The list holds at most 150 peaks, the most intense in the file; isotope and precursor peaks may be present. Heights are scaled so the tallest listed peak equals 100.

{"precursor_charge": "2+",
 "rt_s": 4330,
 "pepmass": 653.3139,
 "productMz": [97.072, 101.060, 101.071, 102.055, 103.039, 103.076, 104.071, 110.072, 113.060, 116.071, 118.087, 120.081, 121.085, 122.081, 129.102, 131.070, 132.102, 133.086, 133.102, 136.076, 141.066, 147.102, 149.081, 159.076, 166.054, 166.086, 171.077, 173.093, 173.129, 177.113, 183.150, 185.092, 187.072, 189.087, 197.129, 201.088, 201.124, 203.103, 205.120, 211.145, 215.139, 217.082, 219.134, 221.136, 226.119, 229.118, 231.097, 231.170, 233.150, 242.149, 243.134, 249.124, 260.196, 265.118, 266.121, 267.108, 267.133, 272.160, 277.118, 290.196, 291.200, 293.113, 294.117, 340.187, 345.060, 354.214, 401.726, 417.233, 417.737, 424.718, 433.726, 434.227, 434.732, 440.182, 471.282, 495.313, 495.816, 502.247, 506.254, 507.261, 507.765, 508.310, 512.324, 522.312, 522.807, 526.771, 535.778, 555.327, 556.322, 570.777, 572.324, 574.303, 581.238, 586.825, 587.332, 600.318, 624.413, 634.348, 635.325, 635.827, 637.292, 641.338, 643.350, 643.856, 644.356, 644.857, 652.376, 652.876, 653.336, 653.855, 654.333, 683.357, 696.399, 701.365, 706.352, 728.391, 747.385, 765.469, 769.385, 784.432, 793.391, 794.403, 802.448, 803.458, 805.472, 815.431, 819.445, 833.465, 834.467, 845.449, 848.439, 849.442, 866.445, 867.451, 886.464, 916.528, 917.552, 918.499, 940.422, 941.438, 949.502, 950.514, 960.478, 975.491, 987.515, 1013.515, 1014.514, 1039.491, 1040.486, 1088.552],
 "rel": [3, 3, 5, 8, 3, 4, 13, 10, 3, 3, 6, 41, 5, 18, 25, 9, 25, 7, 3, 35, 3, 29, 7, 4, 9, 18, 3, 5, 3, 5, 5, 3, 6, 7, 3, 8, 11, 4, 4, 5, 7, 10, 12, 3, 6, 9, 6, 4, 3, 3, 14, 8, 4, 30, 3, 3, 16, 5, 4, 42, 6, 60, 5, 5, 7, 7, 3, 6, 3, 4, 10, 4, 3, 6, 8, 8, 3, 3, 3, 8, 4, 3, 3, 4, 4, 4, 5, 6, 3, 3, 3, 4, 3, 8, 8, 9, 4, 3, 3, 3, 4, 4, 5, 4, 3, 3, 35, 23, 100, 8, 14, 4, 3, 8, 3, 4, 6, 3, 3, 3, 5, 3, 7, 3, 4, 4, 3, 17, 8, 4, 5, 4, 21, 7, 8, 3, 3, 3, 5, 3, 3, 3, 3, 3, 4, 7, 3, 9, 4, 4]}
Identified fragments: 293.113 b_2 | 120.081 imm(F) | 136.076 imm(Y) | 265.118 a_2 | 866.445 y_7 | 166.086 y_1 | 267.133 y_2 | 433.726 y_7++ | 1039.491 b_8 | 600.318 internal-PQKM[Oxidation]V | 507.261 y_8++ | 701.365 internal-PQKM[Oxidation]VT | 102.055 imm(E) | 249.124 y_2-H2O | 1013.515 y_8 | 354.214 internal-PQK | 867.451 y_7 M+1 | 802.448 y_7-CH4SO | 440.182 b_3 | 294.117 b_2 M+1 | 121.085 imm(F) M+1 | 848.439 y_7-H2O | 940.422 b_7 | 101.071 imm(Q) | 793.391 b_6 | 434.227 y_7++ M+1 | 1040.486 b_8 M+1 | 424.718 y_7-H2O++ | 641.338 y_5 | 849.442 y_7-H2O M+1 | 507.765 y_8++ M+1 | 1014.514 y_8 M+1 | 434.732 y_7++ M+2 | 803.458 y_7-CH4SO M+1 | 769.385 y_6 | 266.121 a_2 M+1 | 401.726 y_7-CH4SO++ | 570.777 b_9++ | 975.491 b_8-CH4SO
Possible peptides:
1) YEFPQKM[Oxidation]VTF: secure, 99%
PTMs: oxidation on M7 | Molecular formula: C62H88N12O17S | Monoisotopic mass: 1304.6111 Da | Error: +1.6 ppm | Intensity explained: 32% | Bond coverage: 8 of 9 | Organism: Homo sapiens | Order not fixed by the main ion series: Y1-E2

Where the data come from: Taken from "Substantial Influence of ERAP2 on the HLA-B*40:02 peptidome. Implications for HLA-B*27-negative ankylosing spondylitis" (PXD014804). Material from Homo sapiens was analysed. Sample details: strain: HMy2.C1R transfected with HLA-B*40:02; material: B lymphoblastoid cells; extract: HLA class I-bound peptides (W6/32 immunoaffinity, acid elution). Prep note: protease digestion skipped. Spectra were recorded on Q Exactive using HCD fragmentation.